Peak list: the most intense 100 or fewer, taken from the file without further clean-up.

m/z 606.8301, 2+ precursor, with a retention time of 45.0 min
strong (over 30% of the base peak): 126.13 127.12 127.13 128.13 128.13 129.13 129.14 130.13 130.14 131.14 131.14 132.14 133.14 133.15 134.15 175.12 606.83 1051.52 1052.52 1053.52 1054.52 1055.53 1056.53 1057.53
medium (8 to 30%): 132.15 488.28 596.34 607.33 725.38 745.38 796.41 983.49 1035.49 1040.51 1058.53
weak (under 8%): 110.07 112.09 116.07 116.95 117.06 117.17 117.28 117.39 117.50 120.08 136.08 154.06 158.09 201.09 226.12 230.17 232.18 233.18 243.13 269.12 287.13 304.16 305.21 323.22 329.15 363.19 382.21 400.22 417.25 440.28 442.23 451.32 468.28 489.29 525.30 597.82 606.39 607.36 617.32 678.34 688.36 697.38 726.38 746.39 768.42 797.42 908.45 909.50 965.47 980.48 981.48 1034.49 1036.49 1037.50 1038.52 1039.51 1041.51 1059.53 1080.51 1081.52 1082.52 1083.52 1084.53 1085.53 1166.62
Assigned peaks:
| m/z | ion |
|---|---|
| 175.12 | y1 +R |
| 304.16 | y2 +E |
| 417.25 | y3 +L |
| 488.28 | y4 +A |
| 617.32 | y5 +E |
| 688.36 | y6 +A |
| 745.38 | y7 +G |
| 468.28 | b1 +[TMTpro]-Y |
| 525.30 | b2 +G |
| 596.34 | b3 +A |
| 725.38 | b4 +E |
| 796.41 | b5 +A |
| 909.50 | b6 +L |
| 158.09 | y1-NH3 |
| 287.13 | y2-NH3 |
| 400.22 | y3-NH3 |
| 440.28 | a1 |
| 697.38 | a4 |
| 768.42 | a5 |
| 597.82 | precursor-H2O^2+ |
| 606.83 | precursor^2+ |
| 329.15 | int. GAEA |
| 112.09 | immonium R-NH3 |
| 136.08 | immonium Y |
| 305.21 | cleaved tag |
| 126.13 | tag reporter |
| 127.12 | tag reporter |
| 127.13 | tag reporter |
| 128.13 | tag reporter |
| 128.13 | tag reporter |
| 129.13 | tag reporter |
| 129.14 | tag reporter |
| 130.13 | tag reporter |
| 130.14 | tag reporter |
| 131.14 | tag reporter |
| 131.14 | tag reporter |
| 132.14 | tag reporter |
| 132.15 | tag reporter |
| 133.14 | tag reporter |
| 133.15 | tag reporter |
| 134.15 | tag reporter |
| 489.29 | y4 M+1 |
| 607.33 | precursor^2+ M+1 |
| 726.38 | b4 M+1 |
| 746.39 | y7 M+1 |
| 797.42 | b5 M+1 |
Match: [TMTpro]-YGAEALER (high)
Mods: a TMTpro tag on the N-terminus
Intensity explained: 69%
Bonds covered: 7 of 7
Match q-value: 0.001
Observed mass: 1211.646 Da

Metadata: The sample was taken from Homo sapiens. Proteins were digested with trypsin. Precursors were fragmented using HCD; instrument: Orbitrap Exploris 480.